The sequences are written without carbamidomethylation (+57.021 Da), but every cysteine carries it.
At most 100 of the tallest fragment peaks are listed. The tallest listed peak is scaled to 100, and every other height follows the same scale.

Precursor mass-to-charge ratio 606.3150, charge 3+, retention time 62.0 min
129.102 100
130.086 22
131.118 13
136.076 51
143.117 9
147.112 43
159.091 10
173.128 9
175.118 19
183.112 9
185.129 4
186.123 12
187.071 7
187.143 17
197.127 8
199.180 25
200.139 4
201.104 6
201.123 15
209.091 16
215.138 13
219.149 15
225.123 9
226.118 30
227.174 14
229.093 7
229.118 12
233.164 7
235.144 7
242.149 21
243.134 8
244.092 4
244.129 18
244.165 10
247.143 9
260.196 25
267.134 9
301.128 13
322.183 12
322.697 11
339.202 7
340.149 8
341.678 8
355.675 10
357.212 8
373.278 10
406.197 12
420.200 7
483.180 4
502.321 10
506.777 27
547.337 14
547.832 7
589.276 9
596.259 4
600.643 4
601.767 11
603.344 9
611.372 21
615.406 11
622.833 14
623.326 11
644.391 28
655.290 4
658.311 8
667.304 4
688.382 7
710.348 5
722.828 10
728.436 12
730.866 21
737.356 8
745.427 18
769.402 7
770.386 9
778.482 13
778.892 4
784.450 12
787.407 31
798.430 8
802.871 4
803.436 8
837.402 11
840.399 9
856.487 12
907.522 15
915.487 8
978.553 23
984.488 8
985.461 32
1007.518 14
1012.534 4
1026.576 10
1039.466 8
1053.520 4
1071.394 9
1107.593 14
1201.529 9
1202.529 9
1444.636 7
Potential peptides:
1) DKLSEHEAEYLEILK (99%)
PTMs: none
Share of listed intensity explained: 43%
Backbone bonds with an ion: 12 of 14
Species: Nasonia vitripennis
Measured neutral mass: 1815.923 Da
Order not shown by the fragments: D1-K2, S4-E5
Explained peaks: y1 at 147.112, y2 at 260.196, y3 at 373.278, y3^2+ at 187.143, y4 at 502.321, y5 at 615.406, y7 at 907.522, y8 at 978.553, y9 at 1107.593, y10^2+ at 622.833, y12^2+ at 730.866, y13^2+ at 787.407, b2 at 244.129, b3 at 357.212, b6 at 710.348, b6^2+ at 355.675, b7^2+ at 420.200, b9 at 1039.466, b10 at 1202.529, b10^2+ at 601.767, b11^2+ at 658.311, b12^2+ at 722.828, y1-H2O at 129.102, y1-NH3 at 130.086, y13-NH3^2+ at 778.892, b2-H2O at 226.118, b3-H2O at 339.202, parent-NH3^3+ at 600.643, int(EYL) at 406.197, int(SEHE) at 483.180, immonium Y at 136.076

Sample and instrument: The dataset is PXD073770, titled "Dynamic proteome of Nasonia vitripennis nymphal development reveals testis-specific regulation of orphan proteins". The sample was prepared from Nasonia vitripennis. Digest: trypsin. Note that the instrument was Q Exactive HF.